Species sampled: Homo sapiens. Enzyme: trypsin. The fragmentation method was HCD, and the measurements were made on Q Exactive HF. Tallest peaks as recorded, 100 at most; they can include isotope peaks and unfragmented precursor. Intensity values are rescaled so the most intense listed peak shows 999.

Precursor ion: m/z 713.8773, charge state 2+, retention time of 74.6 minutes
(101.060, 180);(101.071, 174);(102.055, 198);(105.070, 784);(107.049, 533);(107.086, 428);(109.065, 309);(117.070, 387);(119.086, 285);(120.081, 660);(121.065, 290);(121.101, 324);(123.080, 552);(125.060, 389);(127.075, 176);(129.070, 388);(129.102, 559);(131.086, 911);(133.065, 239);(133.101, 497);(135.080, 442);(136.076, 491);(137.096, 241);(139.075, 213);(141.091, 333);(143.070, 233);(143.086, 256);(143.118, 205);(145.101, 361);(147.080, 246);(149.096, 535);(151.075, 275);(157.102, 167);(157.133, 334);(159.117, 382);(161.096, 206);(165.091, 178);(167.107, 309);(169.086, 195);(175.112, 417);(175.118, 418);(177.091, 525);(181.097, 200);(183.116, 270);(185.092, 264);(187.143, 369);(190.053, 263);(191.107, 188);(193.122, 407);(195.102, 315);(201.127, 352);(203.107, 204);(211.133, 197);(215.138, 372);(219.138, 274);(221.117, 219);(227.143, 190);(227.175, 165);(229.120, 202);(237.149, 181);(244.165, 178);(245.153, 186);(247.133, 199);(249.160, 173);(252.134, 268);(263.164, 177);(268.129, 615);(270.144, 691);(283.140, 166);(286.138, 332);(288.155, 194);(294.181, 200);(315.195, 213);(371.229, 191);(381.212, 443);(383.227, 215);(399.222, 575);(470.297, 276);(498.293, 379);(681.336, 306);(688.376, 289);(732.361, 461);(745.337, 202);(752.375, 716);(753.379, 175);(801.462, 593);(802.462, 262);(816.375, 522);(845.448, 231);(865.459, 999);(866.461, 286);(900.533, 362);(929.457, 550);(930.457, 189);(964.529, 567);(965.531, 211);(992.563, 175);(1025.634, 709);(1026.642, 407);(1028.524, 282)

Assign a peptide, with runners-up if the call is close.
SPTLVIAYLM[+15.9949]M[+15.9949]R
ID confidence: almost certain

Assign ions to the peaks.
136.076  immonium Y
175.118  y1
185.092  b2
268.129  b3-H2O
286.138  b3
371.229  a4
381.212  b4-H2O
399.222  b4
470.297  a5
498.293  b5
681.336  y5-CH4SO
745.337  y5
752.375  y6-CH4SO
753.379  y6-CH4SO M+1
816.375  y6
865.459  y7-CH4SO
866.461  y7-CH4SO M+1
929.457  y7
930.457  y7 M+1
964.529  y8-CH4SO
965.531  y8-CH4SO M+1
1028.524  y8

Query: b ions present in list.
b2, b3, b4 and b5.